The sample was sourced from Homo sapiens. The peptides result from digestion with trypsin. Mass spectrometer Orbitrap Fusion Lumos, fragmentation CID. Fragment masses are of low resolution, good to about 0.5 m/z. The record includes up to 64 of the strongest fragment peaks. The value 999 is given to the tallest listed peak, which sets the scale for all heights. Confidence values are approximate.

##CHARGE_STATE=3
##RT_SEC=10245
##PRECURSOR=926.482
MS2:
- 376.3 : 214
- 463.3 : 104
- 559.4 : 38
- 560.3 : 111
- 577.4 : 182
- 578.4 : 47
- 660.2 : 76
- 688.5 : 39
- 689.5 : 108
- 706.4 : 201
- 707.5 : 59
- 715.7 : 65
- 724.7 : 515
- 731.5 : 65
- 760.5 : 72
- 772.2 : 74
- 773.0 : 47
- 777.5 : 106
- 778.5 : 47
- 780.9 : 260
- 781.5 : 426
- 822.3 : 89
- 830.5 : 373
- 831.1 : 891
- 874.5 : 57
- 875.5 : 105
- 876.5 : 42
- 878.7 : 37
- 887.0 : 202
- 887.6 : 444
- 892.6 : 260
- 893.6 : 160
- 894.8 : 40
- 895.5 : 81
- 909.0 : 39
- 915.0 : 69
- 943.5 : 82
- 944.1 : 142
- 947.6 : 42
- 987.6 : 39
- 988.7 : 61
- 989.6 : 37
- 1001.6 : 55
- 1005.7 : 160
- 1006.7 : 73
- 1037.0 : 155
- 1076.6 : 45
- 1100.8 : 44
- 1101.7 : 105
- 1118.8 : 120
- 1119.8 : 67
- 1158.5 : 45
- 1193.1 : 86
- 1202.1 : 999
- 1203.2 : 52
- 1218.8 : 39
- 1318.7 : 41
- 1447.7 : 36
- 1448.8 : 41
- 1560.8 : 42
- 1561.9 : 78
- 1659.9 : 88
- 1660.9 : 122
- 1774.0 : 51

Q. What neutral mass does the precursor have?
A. 2776.424 Da = 3 × (m/z − 1.00728).

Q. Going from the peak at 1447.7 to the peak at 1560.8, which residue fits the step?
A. For a gap of 113.1, the match is leucine or isoleucine (L/I), with residue mass 113.1.

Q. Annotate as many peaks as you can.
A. 376.3 y1, 463.3 y2, 577.4 y3, 706.4 y4, 777.5 y5, 892.6 y6, 1005.7 y7, 1118.8 y8, 731.5 b4, 947.6 b6, 1076.6 b7, 1318.7 b9, 1447.7 b10, 724.7 b10++, 1560.8 b11, 780.9 b11++, 1659.9 b12, 830.5 b12++, 887.0 b13++, 943.5 b14++, 1037.0 b16++, 559.4 y3-H2O, 688.5 y4-H2O, 689.5 y4-NH3, 760.5 y5-NH3, 874.5 y6-H2O, 875.5 y6-NH3, 987.6 y7-H2O, 988.7 y7-NH3, 578.4 y3 isotope, 707.5 y4 isotope, 778.5 y5 isotope, 876.5 y6-NH3 isotope, 893.6 y6 isotope, 989.6 y7-NH3 isotope, 1006.7 y7 isotope, 1119.8 y8 isotope, 1448.8 b10 isotope

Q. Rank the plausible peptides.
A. [TMT6plex]-ELQMSEENQELVILDAENSK[TMT6plex], probability 0.99

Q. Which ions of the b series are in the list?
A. b4, b6, b7, b9, b10, b11, b12, b13, b14 and b16.

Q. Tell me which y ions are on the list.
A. y1, y2, y3, y4, y5, y6, y7 and y8.